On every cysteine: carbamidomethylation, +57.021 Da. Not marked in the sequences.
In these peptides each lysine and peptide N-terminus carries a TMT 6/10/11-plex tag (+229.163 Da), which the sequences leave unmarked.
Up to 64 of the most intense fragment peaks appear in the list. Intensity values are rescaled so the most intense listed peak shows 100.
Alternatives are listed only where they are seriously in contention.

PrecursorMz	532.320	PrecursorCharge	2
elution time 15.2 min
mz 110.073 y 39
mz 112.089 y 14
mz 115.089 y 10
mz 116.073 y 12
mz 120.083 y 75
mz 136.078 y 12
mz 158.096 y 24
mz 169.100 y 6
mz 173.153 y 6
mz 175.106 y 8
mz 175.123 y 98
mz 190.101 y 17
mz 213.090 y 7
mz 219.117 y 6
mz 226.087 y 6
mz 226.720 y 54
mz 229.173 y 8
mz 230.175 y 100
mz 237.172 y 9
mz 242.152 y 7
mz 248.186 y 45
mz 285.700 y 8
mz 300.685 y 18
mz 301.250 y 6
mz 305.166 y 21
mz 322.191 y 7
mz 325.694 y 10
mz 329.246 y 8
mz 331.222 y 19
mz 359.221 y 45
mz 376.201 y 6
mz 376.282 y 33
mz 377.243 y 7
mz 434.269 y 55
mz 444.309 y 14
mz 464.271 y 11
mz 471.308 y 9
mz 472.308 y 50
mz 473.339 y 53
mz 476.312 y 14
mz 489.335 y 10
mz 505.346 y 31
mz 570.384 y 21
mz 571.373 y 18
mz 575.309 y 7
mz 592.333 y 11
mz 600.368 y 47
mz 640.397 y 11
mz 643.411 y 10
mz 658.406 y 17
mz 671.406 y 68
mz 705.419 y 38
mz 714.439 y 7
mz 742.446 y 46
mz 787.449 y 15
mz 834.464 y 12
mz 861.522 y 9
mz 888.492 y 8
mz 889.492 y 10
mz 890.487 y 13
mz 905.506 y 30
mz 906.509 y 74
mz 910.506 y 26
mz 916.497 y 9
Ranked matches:
1. EIQAAFR (99%)
PTMs: only the fixed ones
Formula: C45[13C]4H79N12[15N]O13
Theoretical neutral mass: 1062.6025 Da
Share of listed intensity explained: 47%
Backbone bonds with an ion: 6 of 6
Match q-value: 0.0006
Measured neutral mass: 1062.625 Da
Residues whose order the peaks leave open: none
Fragment assignments:
112.089: immonium R-NH3
120.083: immonium F
158.096: y(1)-NH3
175.123: y(1)
230.175: tag ion
305.166: y(2)-NH3
322.191: y(2)
331.222: a(1)
359.221: b(1)
444.309: a(2)
464.271: y(4)
472.308: b(2)
575.309: y(5)-NH3
592.333: y(5)
600.368: b(3)
643.411: a(4)
671.406: b(4)
705.419: y(6)
742.446: b(5)

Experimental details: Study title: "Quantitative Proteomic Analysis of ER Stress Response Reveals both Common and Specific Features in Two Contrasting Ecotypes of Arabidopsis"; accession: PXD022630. Sample organism: Arabidopsis thaliana. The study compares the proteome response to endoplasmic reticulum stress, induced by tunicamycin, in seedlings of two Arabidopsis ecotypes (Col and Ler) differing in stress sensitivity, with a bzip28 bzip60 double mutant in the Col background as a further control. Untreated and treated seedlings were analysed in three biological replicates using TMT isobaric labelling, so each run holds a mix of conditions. Experimental condition: material: whole seedlings. The proteins had been digested by trypsin. Spectra were recorded on Q Exactive using HCD fragmentation.